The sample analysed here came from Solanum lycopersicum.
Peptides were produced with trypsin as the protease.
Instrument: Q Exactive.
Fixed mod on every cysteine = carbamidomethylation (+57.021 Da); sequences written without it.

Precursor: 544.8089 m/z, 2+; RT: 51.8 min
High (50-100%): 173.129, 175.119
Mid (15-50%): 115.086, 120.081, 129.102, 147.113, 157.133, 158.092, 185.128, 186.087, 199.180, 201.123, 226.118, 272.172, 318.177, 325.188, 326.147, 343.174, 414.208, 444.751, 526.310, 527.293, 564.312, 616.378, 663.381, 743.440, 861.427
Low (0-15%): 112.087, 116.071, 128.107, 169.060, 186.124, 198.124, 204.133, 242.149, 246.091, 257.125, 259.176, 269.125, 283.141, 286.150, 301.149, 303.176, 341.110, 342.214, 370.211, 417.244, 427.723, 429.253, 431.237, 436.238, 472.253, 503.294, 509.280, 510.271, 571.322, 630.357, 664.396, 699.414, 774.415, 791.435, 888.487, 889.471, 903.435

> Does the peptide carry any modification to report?
No modification to report.

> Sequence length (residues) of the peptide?
A total of 10 residues.

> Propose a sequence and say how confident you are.
TVPQVFVNGK 0.99

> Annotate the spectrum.
120.081 (F immonium) | 129.102 (y1-H2O) | 147.113 (y1) | 173.129 (a2) | 186.124 (y2-H2O) | 201.123 (b2) | 204.133 (y2) | 301.149 (y3-NH3) | 318.177 (y3) | 325.188 (int. VPQ) | 417.244 (y4) | 436.238 (y8-NH3(2+)) | 444.751 (y8(2+)) | 472.253 (int. PQVF) | 564.312 (y5) | 571.322 (int. PQVFV) | 663.381 (y6) | 774.415 (y7-NH3) | 791.435 (y7) | 888.487 (y8)